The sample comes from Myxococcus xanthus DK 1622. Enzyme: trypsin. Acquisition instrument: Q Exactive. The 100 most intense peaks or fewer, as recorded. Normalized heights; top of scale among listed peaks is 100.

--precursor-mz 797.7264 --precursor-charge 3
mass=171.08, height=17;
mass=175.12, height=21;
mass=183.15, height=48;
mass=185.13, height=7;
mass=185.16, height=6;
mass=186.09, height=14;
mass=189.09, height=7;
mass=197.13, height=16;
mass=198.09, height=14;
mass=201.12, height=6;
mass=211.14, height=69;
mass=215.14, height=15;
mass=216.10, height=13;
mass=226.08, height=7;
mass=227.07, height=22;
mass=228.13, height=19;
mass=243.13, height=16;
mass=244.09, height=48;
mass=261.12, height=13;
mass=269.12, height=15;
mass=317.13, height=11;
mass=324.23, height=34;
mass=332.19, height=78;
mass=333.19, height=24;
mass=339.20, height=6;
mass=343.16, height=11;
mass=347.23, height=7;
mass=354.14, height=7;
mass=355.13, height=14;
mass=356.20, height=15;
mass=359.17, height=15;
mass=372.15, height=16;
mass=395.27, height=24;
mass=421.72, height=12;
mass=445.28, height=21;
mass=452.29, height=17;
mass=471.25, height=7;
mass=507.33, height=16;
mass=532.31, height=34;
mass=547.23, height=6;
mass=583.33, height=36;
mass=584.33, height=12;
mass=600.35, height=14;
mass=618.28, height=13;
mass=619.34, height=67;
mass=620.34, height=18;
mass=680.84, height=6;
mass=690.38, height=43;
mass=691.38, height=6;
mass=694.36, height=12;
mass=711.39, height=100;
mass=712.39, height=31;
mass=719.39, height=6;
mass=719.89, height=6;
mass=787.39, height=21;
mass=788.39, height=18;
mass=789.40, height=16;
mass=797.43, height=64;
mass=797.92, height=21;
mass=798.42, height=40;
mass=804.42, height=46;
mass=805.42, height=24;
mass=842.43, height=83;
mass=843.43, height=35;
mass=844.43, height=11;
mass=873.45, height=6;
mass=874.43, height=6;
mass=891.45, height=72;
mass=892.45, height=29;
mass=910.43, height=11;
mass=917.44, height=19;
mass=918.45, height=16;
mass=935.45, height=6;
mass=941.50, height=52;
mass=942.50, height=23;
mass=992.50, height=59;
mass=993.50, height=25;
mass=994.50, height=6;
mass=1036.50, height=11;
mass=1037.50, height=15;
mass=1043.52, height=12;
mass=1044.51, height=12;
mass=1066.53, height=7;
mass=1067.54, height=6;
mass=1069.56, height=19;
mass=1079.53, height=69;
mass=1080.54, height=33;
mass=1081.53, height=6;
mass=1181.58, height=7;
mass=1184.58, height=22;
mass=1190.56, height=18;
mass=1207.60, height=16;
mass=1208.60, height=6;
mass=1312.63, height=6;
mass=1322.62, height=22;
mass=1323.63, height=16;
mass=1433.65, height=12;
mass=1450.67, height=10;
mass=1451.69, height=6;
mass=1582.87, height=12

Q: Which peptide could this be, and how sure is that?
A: {"PLLAGMQMVQDQSTSNASSIGQK": "95%"}

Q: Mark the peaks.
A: y3 (332.19), y4 (445.28), y5 (532.31), y6 (619.34), y7 (690.38), y8 (804.42), y9 (891.45), y10 (992.50), y11 (1079.53), y12 (1207.60), y13 (1322.62), y14 (1450.67), b2 (211.14), b3 (324.23), b4 (395.27), b5 (452.29), b6 (583.33), b7 (711.39), b8 (842.43), b9 (941.50), b10 (1069.56), b11 (1184.58), b12 (1312.63), y8-NH3 (787.39), y9-H2O (873.45), y9-NH3 (874.43), y12-NH3 (1190.56), y14-NH3 (1433.65), b7-NH3 (694.36), a2 (183.15), internal ST-H2O (171.08), internal LA (185.13), internal NA (186.09), internal ST (189.09), internal QS-H2O (198.09), internal SI (201.12), internal QS (216.10), internal VQ (228.13), internal QD (244.09), internal GMQ (317.13), internal VQD (343.16), internal QMV (359.17), internal QDQ (372.15), y3 M+1 (333.19), b6 M+1 (584.33), y6 M+1 (620.34), y7 M+1 (691.38), b7 M+1 (712.39), y8-NH3 M+1 (788.39), y8-NH3 M+2 (789.40), y8 M+1 (805.42), b8 M+1 (843.43), b8 M+2 (844.43), y9 M+1 (892.45), b9 M+1 (942.50), y10 M+1 (993.50), y10 M+2 (994.50), y11 M+1 (1080.54), y12 M+1 (1208.60), y13 M+1 (1323.63), y14 M+1 (1451.69)

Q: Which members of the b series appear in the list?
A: b2, b3, b4, b5, b6, b7, b8, b9, b10, b11 and b12.

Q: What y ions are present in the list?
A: y3, y4, y5, y6, y7, y8, y9, y10, y11, y12, y13 and y14.

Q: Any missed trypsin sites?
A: The peptide contains none.